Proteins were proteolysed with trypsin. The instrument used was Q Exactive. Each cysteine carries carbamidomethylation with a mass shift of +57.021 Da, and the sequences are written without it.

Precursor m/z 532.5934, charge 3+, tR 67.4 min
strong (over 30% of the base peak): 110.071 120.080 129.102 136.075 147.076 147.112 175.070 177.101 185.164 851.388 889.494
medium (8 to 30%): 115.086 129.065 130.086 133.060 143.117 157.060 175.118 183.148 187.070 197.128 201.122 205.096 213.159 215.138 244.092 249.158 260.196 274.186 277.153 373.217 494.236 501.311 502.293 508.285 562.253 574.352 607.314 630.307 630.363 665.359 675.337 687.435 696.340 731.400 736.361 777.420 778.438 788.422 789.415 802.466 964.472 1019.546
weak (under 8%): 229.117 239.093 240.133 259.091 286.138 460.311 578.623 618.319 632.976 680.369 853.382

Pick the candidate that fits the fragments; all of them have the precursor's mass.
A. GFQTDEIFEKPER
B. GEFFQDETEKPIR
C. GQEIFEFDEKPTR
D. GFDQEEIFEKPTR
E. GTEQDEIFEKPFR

Answer D: GFDQEEIFEKPTR. Counting the matched b and y ions gives 3 for A, 2 for B, 5 for C, 7 for D and 1 for E.

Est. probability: 0.99
What each peak is: imm(F) = 120.08; y1+ = 175.12; a2+ = 177.10; b2+ = 205.10; y3+ = 373.22; y4+ = 501.31; y10-NH3++ = 630.31; y11++ = 696.34; y6+ = 777.42; y8+ = 1019.55